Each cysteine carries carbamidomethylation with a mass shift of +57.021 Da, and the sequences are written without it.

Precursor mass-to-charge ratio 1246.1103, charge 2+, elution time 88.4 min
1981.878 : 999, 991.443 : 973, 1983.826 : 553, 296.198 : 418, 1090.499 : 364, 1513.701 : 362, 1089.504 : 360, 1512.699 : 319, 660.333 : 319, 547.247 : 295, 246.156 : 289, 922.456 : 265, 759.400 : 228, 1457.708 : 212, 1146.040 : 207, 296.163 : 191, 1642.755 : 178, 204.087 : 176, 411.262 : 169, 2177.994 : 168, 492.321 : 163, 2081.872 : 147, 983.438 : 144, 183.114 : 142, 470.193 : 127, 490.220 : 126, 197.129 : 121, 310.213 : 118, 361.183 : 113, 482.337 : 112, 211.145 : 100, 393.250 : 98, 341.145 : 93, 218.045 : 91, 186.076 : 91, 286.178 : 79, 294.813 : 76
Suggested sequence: VTLPVPDQEGQEEFYVLGEDAR
Posterior probability: 99%
Formula: C110H167N27O39; Theoretical neutral mass: 2490.1914 Da; Error: +5.9 ppm; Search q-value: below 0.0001; From protein: UBX domain-containing protein 6 (Ubxn6, Q99PL6); Location: 226-247; Organism: Mus musculus
Assigned peaks: 246.156: y2 | 361.183: y3 | 547.247: y5 | 660.333: y6 | 759.400: y7 | 922.456: y8 | 1512.699: y13 | 1981.878: y17 | 991.443: y17^2 | 2177.994: y19 | 1089.504: y19^2 | 1146.040: y20^2 | 411.262: b4 | 183.114: b2-18 | 296.198: b3-18 | 393.250: b4-18 | 492.321: b5-18 | 197.129: int(PV) | 211.145: int(LP) | 310.213: int(LPV) | 341.145: int(PDQ) | 1513.701: y13 13C

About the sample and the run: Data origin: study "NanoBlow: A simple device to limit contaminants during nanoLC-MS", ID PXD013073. Taxon: Mus musculus. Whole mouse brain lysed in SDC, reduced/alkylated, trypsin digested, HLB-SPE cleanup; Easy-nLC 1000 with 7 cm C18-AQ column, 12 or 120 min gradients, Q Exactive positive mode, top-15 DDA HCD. Sample conditions: material: brain tryptic digest; dose: 100 ng peptide injected. Proteins were proteolysed with trypsin. Fragmentation: HCD; instrument: Q Exactive.